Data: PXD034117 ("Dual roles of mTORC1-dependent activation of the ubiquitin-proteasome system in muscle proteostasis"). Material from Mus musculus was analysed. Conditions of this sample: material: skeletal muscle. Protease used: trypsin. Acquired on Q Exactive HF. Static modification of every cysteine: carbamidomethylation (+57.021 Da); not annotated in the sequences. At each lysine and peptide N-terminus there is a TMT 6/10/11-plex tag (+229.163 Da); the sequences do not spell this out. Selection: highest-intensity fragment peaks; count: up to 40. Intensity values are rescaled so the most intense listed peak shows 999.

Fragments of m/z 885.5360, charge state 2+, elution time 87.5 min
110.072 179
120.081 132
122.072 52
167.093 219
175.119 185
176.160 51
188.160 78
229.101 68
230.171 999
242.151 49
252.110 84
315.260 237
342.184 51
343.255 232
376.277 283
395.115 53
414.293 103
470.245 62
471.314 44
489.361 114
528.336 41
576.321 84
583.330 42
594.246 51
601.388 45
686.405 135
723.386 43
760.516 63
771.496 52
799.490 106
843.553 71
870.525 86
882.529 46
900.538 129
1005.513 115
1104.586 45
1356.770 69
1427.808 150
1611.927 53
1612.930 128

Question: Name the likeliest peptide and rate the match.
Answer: IAGGTGITPMLQLIR
Chance of being right: 0.99

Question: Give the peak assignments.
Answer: 175.119 y1; 870.525 y7; 1356.770 y13; 1427.808 y14; 343.255 b1; 414.293 b2; 471.314 b3; 528.336 b4; 686.405 b6; 799.490 b7; 900.538 b8; 882.529 b8-H2O; 315.260 a1; 771.496 a7; 342.184 PML internal; 470.245 PMLQ internal; 583.330 PMLQL internal; 230.171 cleaved tag

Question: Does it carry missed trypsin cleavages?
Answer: None present.

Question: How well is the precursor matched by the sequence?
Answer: By calculation the m/z is 885.5291, which means an error of +7.8 ppm.

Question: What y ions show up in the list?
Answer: y1, y7, y13 and y14.

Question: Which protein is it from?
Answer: NADH-cytochrome b5 reductase 2 (Cyb5r2, Q3KNK3), residues 153 to 167 (not unique: other genes encoding it, 1).